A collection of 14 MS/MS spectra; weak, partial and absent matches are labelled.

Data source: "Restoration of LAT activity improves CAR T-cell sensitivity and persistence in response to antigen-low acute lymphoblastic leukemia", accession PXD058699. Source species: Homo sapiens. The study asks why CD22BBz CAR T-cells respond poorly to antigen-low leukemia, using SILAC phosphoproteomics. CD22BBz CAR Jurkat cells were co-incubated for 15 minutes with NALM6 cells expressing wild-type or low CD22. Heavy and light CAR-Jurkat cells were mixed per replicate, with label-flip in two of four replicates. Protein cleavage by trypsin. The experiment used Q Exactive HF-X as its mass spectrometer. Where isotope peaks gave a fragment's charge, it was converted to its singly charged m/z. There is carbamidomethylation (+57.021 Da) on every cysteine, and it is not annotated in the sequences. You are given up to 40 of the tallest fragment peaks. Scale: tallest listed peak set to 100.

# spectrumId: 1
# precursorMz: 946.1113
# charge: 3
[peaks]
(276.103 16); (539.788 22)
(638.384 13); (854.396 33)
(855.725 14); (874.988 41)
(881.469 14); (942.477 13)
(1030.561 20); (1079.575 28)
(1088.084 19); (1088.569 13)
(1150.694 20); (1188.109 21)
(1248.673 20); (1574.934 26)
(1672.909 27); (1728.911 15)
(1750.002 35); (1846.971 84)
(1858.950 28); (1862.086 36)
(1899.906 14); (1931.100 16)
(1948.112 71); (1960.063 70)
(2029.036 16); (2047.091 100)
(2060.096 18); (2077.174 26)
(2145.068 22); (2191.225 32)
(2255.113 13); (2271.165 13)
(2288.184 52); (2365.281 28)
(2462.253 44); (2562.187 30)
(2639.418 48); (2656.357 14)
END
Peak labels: 2145.068: y18, 276.103: b3 +AGM[Oxidation], 638.384: y5-98, 539.788: y8-98(2+), 1248.673: y10-98, 1672.909: y14-98, 1846.971: y16-98, 1960.063: y17-98, 2047.091: y18-98, 2255.113: y19-18, 1088.084: y19-98(2+)
Proposed peptides:
* AGM[Oxidation]SSNQSISSPVLDAVPR[Label:13C(6)]T[Phospho]PS[Phospho]R[Label:13C(6)]ER[Label:13C(6)] (probable, 85%)
Calculated mass: 2835.3122 Da

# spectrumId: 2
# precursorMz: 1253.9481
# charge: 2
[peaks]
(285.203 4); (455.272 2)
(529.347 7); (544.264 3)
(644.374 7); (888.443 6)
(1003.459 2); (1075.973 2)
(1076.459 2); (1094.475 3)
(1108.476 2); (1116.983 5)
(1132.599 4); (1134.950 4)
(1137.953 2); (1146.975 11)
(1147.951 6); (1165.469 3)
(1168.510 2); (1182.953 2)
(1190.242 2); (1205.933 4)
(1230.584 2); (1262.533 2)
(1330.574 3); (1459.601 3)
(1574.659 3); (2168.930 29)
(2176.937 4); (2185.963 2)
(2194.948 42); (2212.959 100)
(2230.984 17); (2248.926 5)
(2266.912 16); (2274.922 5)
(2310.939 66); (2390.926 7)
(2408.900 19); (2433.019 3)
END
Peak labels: 529.347: y4, 644.374: y5 +D, 888.443: y7 +ED, 285.203: b2 +RK, 1330.574: y11-98, 1574.659: y13-98, 455.272: b4-98
Proposed peptides:
* RKTS[Phospho]S[Phospho]DDES[Phospho]EEDEDDLLQR (possible, 50%)
* RKT[Phospho]SS[Phospho]DDES[Phospho]EEDEDDLLQR (unlikely, 30%)
The doubt is over which residue is modified.

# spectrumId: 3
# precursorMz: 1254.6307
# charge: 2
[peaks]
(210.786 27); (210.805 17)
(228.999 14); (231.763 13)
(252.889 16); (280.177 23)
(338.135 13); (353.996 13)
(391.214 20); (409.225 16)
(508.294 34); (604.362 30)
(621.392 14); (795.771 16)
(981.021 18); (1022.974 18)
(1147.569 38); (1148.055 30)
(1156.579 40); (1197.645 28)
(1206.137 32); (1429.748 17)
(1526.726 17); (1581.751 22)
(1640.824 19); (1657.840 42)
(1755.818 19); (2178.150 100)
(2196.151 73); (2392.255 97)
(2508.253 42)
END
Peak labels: 409.225: y3 +EEK[Label:2H(4)], 508.294: y4 +V, 1755.818: y15, 1147.569: y20(2+), 391.214: y3-18, 1197.645: y10-98, 1657.840: y15-98, 2196.151: y20-98, 2508.253: parent
Proposed peptides:
* ITPLSLQTQGSSHET[Phospho]LNIVEEK[Label:2H(4)] (possible, 60%)
* ITPLSLQTQGSS[Phospho]HETLNIVEEK[Label:2H(4)] (unlikely, 20%)
* ITPLSLQTQGS[Phospho]SHETLNIVEEK[Label:2H(4)] (unlikely, 10%)
The doubt is over which residue is modified.

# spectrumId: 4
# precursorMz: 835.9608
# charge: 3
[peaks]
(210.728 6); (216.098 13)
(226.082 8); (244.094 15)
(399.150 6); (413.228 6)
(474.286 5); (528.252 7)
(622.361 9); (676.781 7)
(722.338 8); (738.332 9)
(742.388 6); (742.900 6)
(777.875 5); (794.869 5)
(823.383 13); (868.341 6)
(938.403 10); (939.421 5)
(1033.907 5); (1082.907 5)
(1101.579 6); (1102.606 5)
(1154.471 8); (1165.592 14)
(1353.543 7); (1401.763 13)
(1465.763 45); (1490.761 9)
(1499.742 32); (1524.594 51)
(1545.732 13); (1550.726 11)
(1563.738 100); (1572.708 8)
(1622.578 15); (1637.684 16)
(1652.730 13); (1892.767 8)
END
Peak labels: 413.228: y3 +MTR[Label:13C(6)], 528.252: y4 +D, 722.338: y6 +GH, 823.383: y7 +T, 938.403: y8 +D, 1154.471: y10 +SE, 1622.578: y14, 868.341: y15(2+) +L, 244.094: b2 +NE, 676.781: y12-98(2+), 1524.594: y14-98, 1637.684: y15-98, 1082.907: y20-98(2+), 226.082: b2-18, 216.098: a2
Proposed peptides:
* NESS[Phospho]DSALGDS[Phospho]ESEDTGHDMTR[Label:13C(6)] (unlikely, 30%)
* NES[Phospho]SDSALGDS[Phospho]ESEDTGHDMTR[Label:13C(6)] (unlikely, 30%)
* NESSDS[Phospho]ALGDS[Phospho]ESEDTGHDMTR[Label:13C(6)] (unlikely, 15%)
* NESS[Phospho]DSALGDSES[Phospho]EDTGHDMTR[Label:13C(6)] (unlikely, 5%)
The doubt is over which residue is modified.

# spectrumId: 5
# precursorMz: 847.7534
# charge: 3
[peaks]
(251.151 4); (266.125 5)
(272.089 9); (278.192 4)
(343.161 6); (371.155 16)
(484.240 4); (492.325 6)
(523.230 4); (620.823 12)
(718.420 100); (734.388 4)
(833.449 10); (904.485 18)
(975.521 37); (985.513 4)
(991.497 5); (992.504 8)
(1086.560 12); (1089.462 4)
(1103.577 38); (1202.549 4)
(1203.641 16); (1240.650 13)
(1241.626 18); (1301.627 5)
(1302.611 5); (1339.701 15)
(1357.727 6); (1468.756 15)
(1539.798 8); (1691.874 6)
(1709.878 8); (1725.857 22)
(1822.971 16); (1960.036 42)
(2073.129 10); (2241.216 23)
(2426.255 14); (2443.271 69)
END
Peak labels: 278.192: y2 +PR[Label:13C(6)], 492.325: y4 +TL, 718.420: y6 +PE, 833.449: y7 +D, 904.485: y8 +A, 975.521: y9 +A, 1103.577: y10 +Q, 1240.650: y11 +H, 620.823: y11(2+), 1339.701: y12 +V, 1709.878: y15 +QEI, 1822.971: y16 +L, 1960.036: y17 +H, 2073.129: y18 +I, 1089.462: b9, 1202.549: b10 +I, 1301.627: b11 +V, 1086.560: y10-17, 1691.874: y15-18, 2241.216: y20-98, 272.089: b3-98, 371.155: b4-98, 484.240: b5-98, 734.388: b7-98, 991.497: b9-98, 1203.641: b11-98, 1468.756: b13-98, 1539.798: b14-98, 1725.857: b16-98, 251.151: int. IH, 266.125: int. HQ
Proposed peptides:
* SDS[Phospho]VIHLQEIVHQAADPETLPR[Label:13C(6)] (possible, 60%)
* S[Phospho]DSVIHLQEIVHQAADPETLPR[Label:13C(6)] (unlikely, 35%)
The doubt is over which residue is modified.

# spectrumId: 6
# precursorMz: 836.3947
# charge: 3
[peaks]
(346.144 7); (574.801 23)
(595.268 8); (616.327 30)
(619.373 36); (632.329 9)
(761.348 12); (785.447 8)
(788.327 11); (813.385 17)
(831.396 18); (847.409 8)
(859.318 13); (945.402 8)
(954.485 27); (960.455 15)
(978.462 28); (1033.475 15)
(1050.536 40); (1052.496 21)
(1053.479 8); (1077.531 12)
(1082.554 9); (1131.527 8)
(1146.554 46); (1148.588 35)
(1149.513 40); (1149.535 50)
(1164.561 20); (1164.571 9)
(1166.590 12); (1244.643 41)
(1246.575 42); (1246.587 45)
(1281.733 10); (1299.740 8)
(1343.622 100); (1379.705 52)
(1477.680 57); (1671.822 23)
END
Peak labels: 616.327: y5, 1149.513: y10, 1246.575: y11 +P, 1343.622: y12 +P, 831.396: b8, 978.462: b9 +F, 1077.531: b10 +V, 1164.561: b11 +S, 954.485: y9-98, 1148.588: y11-98, 574.801: y11-98(2+), 813.385: b8-18, 960.455: b9-18, 1146.554: b11-18, 346.144: int. PM[Oxidation]T
Proposed peptides:
* IPM[Oxidation]TPTSSFVSPPPPTAS[Phospho]PHSNR[Label:13C(6)] (likely, 80%)
* IPM[Oxidation]TPTSSFVSPPPPT[Phospho]ASPHSNR[Label:13C(6)] (unlikely, 10%)
The doubt is over which residue is modified.

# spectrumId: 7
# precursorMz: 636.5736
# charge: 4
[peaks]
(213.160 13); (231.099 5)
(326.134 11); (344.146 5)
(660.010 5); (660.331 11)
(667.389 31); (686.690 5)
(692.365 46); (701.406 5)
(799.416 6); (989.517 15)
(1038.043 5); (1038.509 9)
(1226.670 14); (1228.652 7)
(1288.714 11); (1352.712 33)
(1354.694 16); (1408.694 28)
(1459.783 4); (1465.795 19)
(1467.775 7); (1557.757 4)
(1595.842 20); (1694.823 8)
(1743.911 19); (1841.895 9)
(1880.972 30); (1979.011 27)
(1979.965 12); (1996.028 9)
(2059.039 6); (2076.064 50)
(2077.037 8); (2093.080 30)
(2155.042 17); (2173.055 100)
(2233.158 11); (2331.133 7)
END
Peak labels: 667.389: y5, 1557.757: y12, 1694.823: y13 +H, 1841.895: y14 +F, 660.331: y15(3+) +H, 1038.509: y16(2+) +P, 2173.055: y17 +P, 2331.133: y19 +SA, 213.160: b2 +VL, 1459.783: y12-98, 1743.911: y14-98, 1880.972: y15-98, 989.517: y16-98(2+), 2155.042: y17-18, 1038.043: y17-98(2+), 2233.158: y19-98, 326.134: int. R[Label:13C(6)]T[Phospho]-18, 344.146: int. R[Label:13C(6)]T[Phospho]
Proposed peptides:
* VLSAPPHFHFGQTNR[Label:13C(6)]T[Phospho]PEFLR[Label:13C(6)] (likely, 70%)
* VLSAPPHFHFGQT[Phospho]NR[Label:13C(6)]TPEFLR[Label:13C(6)] (unlikely, 15%)
The doubt is over which residue is modified.

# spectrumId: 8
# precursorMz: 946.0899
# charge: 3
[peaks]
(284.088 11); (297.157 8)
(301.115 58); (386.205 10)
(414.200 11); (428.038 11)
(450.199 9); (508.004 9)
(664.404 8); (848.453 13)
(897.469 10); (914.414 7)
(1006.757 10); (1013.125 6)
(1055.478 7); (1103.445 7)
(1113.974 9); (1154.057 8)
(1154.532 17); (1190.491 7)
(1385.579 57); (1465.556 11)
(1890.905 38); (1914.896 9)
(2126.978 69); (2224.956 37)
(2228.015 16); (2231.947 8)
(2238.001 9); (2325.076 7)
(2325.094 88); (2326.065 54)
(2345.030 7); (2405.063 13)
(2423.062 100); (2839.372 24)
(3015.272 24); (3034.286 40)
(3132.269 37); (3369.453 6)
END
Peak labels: 2224.956: y18, 2423.062: y20 +PT, 301.115: b3 +GQD, 414.200: b4 +L, 1914.896: y16-98, 2126.978: y18-98, 2228.015: y19-98, 2325.076: y20-98, 2405.063: y20-18, 284.088: b3-17, 386.205: a4
Proposed peptides:
* GQDLPTPDQDNGYHSLEEEHS[Phospho]LLR[Label:13C(6)] (unlikely, 35%)
* GQDLPTPDQDNGYHS[Phospho]LEEEHSLLR[Label:13C(6)] (unlikely, 20%)
The doubt is over which residue is modified.

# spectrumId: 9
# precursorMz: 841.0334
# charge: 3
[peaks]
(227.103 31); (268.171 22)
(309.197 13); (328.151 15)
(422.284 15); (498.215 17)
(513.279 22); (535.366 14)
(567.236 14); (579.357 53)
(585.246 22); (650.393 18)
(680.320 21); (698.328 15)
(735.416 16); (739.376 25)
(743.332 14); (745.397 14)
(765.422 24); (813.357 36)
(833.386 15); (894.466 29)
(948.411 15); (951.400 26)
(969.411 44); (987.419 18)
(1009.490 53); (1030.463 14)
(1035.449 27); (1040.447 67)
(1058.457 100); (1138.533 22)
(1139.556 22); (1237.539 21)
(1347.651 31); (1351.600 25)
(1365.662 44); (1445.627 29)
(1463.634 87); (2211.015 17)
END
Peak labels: 268.171: y2 +SR[Label:13C(6)], 579.357: y5 +PTL, 833.386: y7 +SS[Phospho], 948.411: y8 +D, 1035.449: y9 +S, 1237.539: y11 +TT, 1463.634: y13 +PE, 498.215: b5, 585.246: b6 +S, 698.328: b7 +I, 813.357: b8 +D, 987.419: b10 +SS, 1058.457: b11 +A, 735.416: y7-98, 1139.556: y11-98, 1365.662: y13-98, 1445.627: y13-18, 567.236: b6-18, 680.320: b7-18, 969.411: b10-18, 1040.447: b11-18, 1030.463: a11, 227.103: int. PE, 328.151: int. PET
Proposed peptides:
* HTGMASIDSSAPETTSDSS[Phospho]PTLSR[Label:13C(6)] (probable, 85%)
* HTGMASIDSSAPETTSDS[Phospho]SPTLSR[Label:13C(6)] (unlikely, 15%)
The doubt is over which residue is modified.
Calculated mass: 2520.0783 Da

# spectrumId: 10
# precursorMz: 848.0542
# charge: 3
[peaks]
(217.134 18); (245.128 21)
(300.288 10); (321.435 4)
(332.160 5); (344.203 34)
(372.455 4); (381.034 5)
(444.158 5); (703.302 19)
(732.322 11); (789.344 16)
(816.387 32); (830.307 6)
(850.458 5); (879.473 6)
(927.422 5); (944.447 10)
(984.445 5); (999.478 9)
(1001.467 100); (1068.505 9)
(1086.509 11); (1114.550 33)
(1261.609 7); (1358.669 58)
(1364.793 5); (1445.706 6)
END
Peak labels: 344.203: y2 +YR[Label:13C(6)], 703.302: y5 +DED, 816.387: y6 +L, 944.447: y7 +Q, 1001.467: y8 +G, 1114.550: y9 +L, 1261.609: y10 +F, 1358.669: y11 +P, 1445.706: y12 +S, 444.158: b3 +YIS[Phospho], 830.307: b6 +QEE, 927.422: y7-17, 984.445: y8-17, 732.322: b6-98, 789.344: b7-98, 999.478: b9-98, 1086.509: b10-98, 217.134: int. PF-28, 245.128: int. PF, 332.160: int. SPF
Proposed peptides:
* YIS[Phospho]QEEGPLSPFLGQLDEDYR[Label:13C(6)] (confident, 99%)
Calculated mass: 2541.1408 Da

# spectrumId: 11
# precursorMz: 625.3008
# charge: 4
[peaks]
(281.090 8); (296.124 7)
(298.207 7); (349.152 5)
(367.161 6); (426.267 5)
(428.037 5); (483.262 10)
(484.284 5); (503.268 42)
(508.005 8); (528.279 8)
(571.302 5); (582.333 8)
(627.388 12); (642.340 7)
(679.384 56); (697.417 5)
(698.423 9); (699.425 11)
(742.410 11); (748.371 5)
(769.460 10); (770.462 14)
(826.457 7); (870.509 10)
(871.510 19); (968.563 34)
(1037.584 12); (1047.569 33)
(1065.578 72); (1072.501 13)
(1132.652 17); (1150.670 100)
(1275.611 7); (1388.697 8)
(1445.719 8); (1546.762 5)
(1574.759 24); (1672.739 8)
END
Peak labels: 483.262: y4, 582.333: y5 +V, 679.384: y6 +P, 826.457: y7 +F, 503.268: b5, 1672.739: b15, 1275.611: b12-98, 1388.697: b13-98, 1445.719: b14-98, 1574.759: b15-98
Proposed peptides:
* R[Label:13C(6)]GAPDPR[Label:13C(6)]VDDDS[Phospho]LGEFPVTNSR[Label:13C(6)] (probable, 90%)
Calculated mass: 2497.1733 Da

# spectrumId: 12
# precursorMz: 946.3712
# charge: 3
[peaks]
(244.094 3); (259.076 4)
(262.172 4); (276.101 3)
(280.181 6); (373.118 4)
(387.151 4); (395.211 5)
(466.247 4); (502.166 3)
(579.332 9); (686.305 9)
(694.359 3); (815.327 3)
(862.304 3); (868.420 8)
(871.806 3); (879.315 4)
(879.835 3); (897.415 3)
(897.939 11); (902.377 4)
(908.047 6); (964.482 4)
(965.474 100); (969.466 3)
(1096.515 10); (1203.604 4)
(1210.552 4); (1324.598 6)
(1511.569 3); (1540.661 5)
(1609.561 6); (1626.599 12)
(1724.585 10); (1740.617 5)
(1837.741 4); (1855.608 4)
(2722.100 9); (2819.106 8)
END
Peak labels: 280.181: y2 +EK[Label:2H(4)], 395.211: y3 +D, 466.247: y4 +A, 579.332: y5 +L, 694.359: y6 +D, 868.420: y8 +SS, 965.474: y9 +P, 1096.515: y10 +M, 1210.552: y11 +N, 1324.598: y12 +N, 1540.661: y14 +SE, 1837.741: y16 +HC, 276.101: b2 +QM[Oxidation], 262.172: y2-18, 259.076: b2-17, 373.118: b3-17, 502.166: b4-17, 902.377: b8-98, 1609.561: b13-18, 1724.585: b14-17, 862.304: b14-18(2+), 1855.608: b15-17, 244.094: int. NE, 387.151: int. PSSD
Proposed peptides:
* QM[Oxidation]NENS[Phospho]VTHCSENNMPSSDLADEK[Label:2H(4)] (likely, 75%)
* QM[Oxidation]NENSVT[Phospho]HCSENNMPSSDLADEK[Label:2H(4)] (unlikely, 20%)
The doubt is over which residue is modified.

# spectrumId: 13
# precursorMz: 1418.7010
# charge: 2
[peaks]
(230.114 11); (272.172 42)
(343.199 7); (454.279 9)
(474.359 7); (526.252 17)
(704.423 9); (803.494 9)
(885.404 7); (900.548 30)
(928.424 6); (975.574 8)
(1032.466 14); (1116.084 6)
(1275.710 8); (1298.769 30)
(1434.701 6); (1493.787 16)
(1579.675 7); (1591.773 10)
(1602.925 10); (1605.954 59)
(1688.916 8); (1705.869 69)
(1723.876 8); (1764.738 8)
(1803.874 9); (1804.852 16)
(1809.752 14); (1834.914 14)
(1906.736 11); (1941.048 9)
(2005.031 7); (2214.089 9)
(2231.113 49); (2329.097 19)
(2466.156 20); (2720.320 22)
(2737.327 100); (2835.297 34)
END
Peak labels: 474.359: y4, 803.494: y7 +SQN, 900.548: y8 +P, 1298.769: y12, 1605.954: y15 +PPL, 1941.048: y18 +PGT[Phospho], 230.114: b2 +TQ, 343.199: b3 +L
Proposed peptides:
* TQLWAS[Phospho]EPGT[Phospho]PPLPTSLPSQNPILK[Label:2H(4)] (probable, 85%)
Calculated mass: 2835.3799 Da

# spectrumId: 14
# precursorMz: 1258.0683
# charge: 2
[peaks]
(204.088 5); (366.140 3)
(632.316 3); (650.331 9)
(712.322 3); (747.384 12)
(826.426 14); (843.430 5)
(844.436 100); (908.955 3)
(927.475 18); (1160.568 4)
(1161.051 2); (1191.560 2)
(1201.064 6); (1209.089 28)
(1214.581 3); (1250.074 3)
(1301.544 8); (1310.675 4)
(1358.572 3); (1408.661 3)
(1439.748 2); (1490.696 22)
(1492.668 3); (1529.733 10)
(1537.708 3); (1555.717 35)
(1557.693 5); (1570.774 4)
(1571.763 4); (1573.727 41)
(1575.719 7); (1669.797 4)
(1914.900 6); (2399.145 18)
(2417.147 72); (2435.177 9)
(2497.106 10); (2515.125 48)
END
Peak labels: 650.331: y6, 747.384: y7 +P, 844.436: y8 +P, 1214.581: y11 +GK[Label:2H(4)]T[Phospho], 1408.661: y13 +GH, 1537.708: y14 +E, 1914.900: y17 +FVM, 1301.544: b11, 1358.572: b12 +G, 1490.696: b13 +K[Label:2H(4)], 632.316: y6-18, 826.426: y8-18, 927.475: y9-98, 1310.675: y13-98, 1439.748: y14-98, 1570.774: y15-98, 908.955: y17-98(2+), 1573.727: b14-98, 1209.089: parent-98(2+), 2515.125: parent
Proposed peptides:
* VEQEDFVMEGHGK[Label:2H(4)]T[Phospho]PPPGEESK[Label:2H(4)] (probable, 90%)
Calculated mass: 2514.1225 Da